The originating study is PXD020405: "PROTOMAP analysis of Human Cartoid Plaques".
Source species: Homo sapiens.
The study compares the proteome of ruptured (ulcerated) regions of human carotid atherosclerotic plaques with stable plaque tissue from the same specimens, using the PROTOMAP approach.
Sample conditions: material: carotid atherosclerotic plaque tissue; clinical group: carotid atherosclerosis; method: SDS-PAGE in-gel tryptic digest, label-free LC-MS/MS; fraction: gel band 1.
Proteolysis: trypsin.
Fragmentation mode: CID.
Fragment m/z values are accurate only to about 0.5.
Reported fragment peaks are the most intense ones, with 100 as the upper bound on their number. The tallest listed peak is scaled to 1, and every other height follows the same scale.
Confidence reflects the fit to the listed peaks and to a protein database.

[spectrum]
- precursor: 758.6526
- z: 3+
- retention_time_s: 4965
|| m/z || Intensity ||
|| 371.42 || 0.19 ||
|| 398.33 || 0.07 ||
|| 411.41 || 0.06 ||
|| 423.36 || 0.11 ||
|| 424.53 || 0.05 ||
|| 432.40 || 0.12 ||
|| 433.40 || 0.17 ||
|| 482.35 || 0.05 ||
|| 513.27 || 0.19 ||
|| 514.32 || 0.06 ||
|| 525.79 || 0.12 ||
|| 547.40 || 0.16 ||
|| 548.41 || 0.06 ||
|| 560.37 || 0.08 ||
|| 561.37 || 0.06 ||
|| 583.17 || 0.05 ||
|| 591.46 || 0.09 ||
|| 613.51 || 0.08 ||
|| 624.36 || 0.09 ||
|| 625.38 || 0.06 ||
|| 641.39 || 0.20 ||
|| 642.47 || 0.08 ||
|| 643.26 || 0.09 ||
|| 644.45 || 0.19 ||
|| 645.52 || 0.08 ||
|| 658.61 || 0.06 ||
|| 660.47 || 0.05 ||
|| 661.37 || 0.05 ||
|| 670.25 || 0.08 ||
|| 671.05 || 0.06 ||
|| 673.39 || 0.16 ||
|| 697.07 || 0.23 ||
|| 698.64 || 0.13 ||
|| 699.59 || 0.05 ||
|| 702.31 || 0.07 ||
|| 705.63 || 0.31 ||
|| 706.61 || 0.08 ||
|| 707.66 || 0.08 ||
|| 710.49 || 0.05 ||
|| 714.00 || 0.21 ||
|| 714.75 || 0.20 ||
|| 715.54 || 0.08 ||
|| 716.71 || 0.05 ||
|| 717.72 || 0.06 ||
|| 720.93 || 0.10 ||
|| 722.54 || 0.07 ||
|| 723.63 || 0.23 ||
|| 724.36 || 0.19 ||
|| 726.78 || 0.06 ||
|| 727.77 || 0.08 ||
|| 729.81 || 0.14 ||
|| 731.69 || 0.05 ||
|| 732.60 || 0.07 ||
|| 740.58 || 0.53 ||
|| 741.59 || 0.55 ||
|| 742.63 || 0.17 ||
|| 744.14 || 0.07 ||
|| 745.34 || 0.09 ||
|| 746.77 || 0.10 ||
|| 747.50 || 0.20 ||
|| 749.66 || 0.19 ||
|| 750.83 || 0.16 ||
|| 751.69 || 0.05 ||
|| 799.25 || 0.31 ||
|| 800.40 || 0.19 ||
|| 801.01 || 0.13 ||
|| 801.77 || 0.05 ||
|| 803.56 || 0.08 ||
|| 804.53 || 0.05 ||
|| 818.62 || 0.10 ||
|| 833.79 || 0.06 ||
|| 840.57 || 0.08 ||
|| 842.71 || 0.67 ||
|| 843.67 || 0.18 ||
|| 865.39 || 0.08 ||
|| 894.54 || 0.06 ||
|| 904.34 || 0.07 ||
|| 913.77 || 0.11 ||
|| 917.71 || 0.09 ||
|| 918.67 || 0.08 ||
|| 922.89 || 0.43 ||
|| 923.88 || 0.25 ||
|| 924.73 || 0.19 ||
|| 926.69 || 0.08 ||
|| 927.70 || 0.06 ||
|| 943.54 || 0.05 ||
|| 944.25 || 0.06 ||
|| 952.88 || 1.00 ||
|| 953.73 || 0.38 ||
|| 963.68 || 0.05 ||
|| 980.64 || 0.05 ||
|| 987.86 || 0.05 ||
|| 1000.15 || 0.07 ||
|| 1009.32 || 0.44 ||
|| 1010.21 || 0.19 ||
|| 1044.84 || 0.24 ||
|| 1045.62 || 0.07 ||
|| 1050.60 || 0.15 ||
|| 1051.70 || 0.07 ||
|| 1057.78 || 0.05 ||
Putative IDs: {"C[+57.0215]PIGYSGLSC[+57.0215]ESC[+57.0215]D[+57.0215]AHFTR": "55%", "C[+57.0215]PIGYSGLSC[+57.0215]ESC[+57.0215]DAH[+57.0215]FTR": "15%"}
What each peak is (best match): 952.88 -> y16++, 842.71 -> y14++, 1009.32 -> y17++, 705.63 -> y18+++, 799.25 -> y13++, 714.00 -> y11++, 1050.60 -> b18++ or y8, 423.36 -> y3, 803.56 -> y6, 670.25 -> y10++, 560.37 -> y4, 926.69 -> b16++, 804.53 -> y6 13C